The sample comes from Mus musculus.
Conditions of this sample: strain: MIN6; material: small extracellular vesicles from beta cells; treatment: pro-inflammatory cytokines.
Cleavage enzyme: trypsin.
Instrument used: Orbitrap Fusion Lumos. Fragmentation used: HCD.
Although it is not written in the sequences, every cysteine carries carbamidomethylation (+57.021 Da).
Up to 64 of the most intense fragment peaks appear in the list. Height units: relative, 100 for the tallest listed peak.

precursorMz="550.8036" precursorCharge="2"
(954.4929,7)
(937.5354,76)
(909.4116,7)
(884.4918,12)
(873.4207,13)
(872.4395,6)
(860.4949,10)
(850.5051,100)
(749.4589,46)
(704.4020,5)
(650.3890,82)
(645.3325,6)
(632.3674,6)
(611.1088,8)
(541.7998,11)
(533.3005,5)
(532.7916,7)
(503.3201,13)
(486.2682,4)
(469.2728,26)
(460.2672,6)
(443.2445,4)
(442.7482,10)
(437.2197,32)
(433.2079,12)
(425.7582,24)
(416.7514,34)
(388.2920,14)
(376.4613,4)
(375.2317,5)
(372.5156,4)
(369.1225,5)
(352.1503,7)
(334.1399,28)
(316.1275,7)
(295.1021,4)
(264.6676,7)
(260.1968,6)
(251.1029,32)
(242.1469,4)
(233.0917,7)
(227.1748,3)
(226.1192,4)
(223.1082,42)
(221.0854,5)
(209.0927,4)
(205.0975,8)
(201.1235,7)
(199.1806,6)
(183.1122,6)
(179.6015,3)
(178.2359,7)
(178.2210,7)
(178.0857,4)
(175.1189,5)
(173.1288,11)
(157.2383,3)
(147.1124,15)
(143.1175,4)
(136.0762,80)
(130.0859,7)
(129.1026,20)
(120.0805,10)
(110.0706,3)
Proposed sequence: YSTVFDKLK
Posterior probability: 0.99
Other possibilities: none in contention
Modified residues: none; Molecular formula: C52H81N11O15; Error: +1.2 ppm; Share of listed intensity explained: 75%; Bond coverage: 8 of 8; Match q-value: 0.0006; From protein: Albumin (ALB, P02769); Residues: 393-401; Protein's organism: Bos taurus; Observed mass: 1099.593 Da
Fragment assignments:
(954.4929,7) (b8)
(937.5354,76) (y8)
(909.4116,7) (?)
(884.4918,12) (?)
(873.4207,13) (?)
(872.4395,6) (?)
(860.4949,10) (?)
(850.5051,100) (y7)
(749.4589,46) (y6)
(704.4020,5) (?)
(650.3890,82) (y5)
(645.3325,6) (?)
(632.3674,6) (?)
(611.1088,8) (?)
(541.7998,11) (parent-H2O 2+)
(533.3005,5) (?)
(532.7916,7) (?)
(503.3201,13) (y4)
(486.2682,4) (?)
(469.2728,26) (y8 2+)
(460.2672,6) (y8-H2O 2+)
(443.2445,4) (?)
(442.7482,10) (?)
(437.2197,32) (?)
(433.2079,12) (b4-H2O)
(425.7582,24) (y7 2+)
(416.7514,34) (y7-H2O 2+)
(388.2920,14) (y3)
(376.4613,4) (?)
(375.2317,5) (y6 2+)
(372.5156,4) (?)
(369.1225,5) (?)
(352.1503,7) (b3)
(334.1399,28) (b3-H2O)
(316.1275,7) (?)
(295.1021,4) (?)
(264.6676,7) (?)
(260.1968,6) (y2)
(251.1029,32) (b2)
(242.1469,4) (?)
(233.0917,7) (b2-H2O)
(227.1748,3) (?)
(226.1192,4) (?)
(223.1082,42) (a2)
(221.0854,5) (?)
(209.0927,4) (?)
(205.0975,8) (?)
(201.1235,7) (internal-TV)
(199.1806,6) (?)
(183.1122,6) (internal-TV-H2O)
(179.6015,3) (?)
(178.2359,7) (?)
(178.2210,7) (?)
(178.0857,4) (?)
(175.1189,5) (?)
(173.1288,11) (internal-TV-CO)
(157.2383,3) (?)
(147.1124,15) (y1)
(143.1175,4) (?)
(136.0762,80) (imm. Y)
(130.0859,7) (y1-NH3)
(129.1026,20) (y1-H2O)
(120.0805,10) (imm. F)
(110.0706,3) (?)